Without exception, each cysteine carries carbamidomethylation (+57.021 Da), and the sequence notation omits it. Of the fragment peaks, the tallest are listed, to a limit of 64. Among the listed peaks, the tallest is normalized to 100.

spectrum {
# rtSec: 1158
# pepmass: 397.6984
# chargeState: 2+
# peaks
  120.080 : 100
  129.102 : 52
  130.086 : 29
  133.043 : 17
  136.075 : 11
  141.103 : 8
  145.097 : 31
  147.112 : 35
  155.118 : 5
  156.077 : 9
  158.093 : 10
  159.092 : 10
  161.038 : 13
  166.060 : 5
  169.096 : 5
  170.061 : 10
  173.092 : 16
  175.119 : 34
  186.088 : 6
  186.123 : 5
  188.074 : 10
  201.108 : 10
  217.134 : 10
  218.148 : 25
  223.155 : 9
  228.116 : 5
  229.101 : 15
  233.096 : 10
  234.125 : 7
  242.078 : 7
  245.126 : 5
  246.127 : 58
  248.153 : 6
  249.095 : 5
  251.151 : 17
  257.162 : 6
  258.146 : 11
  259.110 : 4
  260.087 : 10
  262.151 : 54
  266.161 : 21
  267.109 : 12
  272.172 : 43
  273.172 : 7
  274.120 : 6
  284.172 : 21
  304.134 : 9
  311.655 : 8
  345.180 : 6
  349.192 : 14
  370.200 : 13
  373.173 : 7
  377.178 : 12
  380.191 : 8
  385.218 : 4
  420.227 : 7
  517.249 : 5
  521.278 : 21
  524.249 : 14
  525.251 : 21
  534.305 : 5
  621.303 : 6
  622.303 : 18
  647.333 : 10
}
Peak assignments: 246.127 a2, 129.102 y1-H2O, 147.112 y1, 130.086 y1-NH3, 218.148 y2, 521.278 y5, 133.043 a1, 349.192 y3, 304.134 internal TAM, 420.227 y4, 274.120 b2
What it could be:
1. CITAMAK, near certain
PTMs: only the fixed ones
Molecular formula: C32H59N9O10S2
Matched intensity: 28%
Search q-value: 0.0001
From protein: Paxillin (Pxn, Q8VI36)
Position in protein: 546-552
Protein's organism: Mus musculus
Neutral mass: 793.382 Da
Stretches of unproven order: C1-I2

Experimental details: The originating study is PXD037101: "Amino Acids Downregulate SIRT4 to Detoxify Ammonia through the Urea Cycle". Sample origin: Mus musculus. The study asks how amino acids regulate ammonia removal and shows that SIRT4 removes lysine carbamylation from ornithine transcarbamylase (OTC K307) to inactivate it. These two runs are carbamyl-lysine-enriched peptide analyses of mouse liver, used to screen for carbamylated proteins. Cleaved with trypsin. Instrument: Orbitrap Fusion Lumos (fragmentation by HCD).